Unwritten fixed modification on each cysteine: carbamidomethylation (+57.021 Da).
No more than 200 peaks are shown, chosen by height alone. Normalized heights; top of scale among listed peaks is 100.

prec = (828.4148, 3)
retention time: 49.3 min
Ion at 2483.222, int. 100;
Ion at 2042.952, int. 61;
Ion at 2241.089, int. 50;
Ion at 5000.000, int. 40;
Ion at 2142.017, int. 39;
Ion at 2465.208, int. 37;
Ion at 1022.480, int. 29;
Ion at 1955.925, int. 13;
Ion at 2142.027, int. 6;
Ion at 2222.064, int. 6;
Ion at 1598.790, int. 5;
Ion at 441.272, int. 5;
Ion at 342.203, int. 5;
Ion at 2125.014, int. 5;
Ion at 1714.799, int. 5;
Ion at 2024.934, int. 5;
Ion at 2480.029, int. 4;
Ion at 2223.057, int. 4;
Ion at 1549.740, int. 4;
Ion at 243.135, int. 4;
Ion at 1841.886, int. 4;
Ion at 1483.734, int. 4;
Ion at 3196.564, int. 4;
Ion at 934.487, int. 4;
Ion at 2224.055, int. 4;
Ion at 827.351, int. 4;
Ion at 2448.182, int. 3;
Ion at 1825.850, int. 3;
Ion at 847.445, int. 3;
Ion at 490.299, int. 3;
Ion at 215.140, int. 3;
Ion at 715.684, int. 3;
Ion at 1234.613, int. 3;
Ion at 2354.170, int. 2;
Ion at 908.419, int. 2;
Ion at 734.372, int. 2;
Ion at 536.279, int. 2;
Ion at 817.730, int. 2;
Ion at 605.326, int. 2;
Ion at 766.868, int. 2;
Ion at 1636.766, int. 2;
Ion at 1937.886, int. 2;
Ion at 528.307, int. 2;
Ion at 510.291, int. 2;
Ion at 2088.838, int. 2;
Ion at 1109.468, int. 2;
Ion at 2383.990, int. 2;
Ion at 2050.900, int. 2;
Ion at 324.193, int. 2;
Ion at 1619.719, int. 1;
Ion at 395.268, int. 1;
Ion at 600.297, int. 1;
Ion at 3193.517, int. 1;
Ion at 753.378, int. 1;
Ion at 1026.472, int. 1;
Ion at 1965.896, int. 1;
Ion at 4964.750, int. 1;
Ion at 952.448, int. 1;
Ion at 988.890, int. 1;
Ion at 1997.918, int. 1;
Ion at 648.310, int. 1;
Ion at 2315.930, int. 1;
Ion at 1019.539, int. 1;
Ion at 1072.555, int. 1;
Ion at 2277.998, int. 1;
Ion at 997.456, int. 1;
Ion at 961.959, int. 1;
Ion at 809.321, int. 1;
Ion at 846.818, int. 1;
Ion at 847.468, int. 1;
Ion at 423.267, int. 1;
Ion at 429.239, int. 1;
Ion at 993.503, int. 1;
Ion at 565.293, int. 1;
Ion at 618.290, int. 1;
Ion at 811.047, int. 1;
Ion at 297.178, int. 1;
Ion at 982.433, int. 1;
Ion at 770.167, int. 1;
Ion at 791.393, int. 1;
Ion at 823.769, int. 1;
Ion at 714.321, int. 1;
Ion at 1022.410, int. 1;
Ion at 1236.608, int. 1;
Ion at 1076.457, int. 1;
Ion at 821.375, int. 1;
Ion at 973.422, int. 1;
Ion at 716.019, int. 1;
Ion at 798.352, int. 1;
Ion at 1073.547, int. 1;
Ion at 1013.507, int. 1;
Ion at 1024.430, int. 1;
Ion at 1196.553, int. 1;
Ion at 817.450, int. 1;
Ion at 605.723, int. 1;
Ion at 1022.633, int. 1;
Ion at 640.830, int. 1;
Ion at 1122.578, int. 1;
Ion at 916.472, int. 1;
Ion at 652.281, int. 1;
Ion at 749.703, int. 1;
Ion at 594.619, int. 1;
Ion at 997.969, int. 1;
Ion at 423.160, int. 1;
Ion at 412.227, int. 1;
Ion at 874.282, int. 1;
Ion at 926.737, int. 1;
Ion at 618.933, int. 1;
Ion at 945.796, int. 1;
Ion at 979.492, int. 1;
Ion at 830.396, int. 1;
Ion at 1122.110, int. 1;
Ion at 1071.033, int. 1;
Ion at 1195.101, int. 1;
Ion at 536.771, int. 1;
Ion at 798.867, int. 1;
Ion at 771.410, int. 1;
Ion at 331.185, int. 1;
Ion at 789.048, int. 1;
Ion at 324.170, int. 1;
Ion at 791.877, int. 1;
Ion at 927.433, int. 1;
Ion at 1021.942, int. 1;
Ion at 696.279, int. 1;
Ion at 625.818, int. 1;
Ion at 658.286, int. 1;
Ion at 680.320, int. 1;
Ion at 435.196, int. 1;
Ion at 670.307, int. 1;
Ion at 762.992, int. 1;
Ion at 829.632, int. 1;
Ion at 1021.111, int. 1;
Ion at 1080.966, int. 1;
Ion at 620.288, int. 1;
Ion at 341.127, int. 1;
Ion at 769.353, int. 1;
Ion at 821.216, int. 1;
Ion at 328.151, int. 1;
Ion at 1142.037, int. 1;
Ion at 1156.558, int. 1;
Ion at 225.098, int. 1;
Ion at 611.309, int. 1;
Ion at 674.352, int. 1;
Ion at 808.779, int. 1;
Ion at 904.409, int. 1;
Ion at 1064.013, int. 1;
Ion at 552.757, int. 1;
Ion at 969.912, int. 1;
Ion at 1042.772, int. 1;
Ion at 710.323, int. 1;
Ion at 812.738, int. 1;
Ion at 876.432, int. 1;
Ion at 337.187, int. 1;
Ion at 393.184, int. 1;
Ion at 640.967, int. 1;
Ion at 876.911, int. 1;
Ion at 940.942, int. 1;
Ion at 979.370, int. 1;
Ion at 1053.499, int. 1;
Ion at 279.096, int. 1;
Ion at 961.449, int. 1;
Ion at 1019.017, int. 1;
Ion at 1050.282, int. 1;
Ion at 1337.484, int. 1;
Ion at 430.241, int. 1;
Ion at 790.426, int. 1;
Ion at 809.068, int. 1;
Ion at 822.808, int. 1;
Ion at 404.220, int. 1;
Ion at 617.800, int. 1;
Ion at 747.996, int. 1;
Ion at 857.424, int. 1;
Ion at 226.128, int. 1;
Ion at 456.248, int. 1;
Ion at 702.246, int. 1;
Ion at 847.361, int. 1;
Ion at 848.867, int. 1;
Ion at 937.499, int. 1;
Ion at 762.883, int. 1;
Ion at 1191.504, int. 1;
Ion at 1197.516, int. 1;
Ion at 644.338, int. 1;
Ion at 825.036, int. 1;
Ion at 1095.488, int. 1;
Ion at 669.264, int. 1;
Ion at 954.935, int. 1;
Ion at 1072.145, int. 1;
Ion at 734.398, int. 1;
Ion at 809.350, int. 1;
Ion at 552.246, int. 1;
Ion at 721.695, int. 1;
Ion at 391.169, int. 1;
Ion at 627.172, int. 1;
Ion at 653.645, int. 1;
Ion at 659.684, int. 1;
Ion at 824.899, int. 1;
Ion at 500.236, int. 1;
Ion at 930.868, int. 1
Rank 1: EIVVSNQDNHIYHSIEDTTIR 0.99
Mods: none; Elemental formula: C106H167N31O38; Theoretical neutral mass: 2482.2088 Da; Precursor mass error: +5.5 ppm; Share of listed intensity explained: 58%; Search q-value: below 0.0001; Source protein: Nidogen (XAT740_LOCUS17902, A0A814NFR5); Precursor neutral mass: 2482.223 Da; Order taken from the database: N9-H10, T18-R21
Ion assignments: a2 (215.14) | HS internal (225.10) | b2 (243.14) | b3-18 (324.19) | b3 (342.20) | b4-18 (423.27) | b4 (441.27) | y4 (490.30) | b5-18 (510.29) | b5 (528.31) | y9^2+ (536.28) | y5 (605.33) | y10^2+ (617.80) | y11^2+ (674.35) | y6 (734.37) | b7-17 (753.38) | b13-17^2+ (766.87) | y13-17^2+ (791.39) | y7 (847.45) | y14^2+ (857.42) | y8-18 (916.47) | y8 (934.49) | b9-17 (982.43) | b17^2+ (997.46) | y10 (1234.61) | b13 (1549.74) | y13 (1598.79) | b14 (1636.77) | y15 (1841.89) | y16-18 (1937.89) | y16 (1955.93) | y17-18 (2024.93) | y17 (2042.95) | y18-17 (2125.01) | y18 (2142.02) | y19 (2241.09) | y20 (2354.17) | precursor (2483.22)

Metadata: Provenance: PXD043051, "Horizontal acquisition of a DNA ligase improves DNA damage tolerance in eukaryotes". Biological source: Adineta vaga. The digest was prepared with trypsin. These spectra were measured on timsTOF Pro.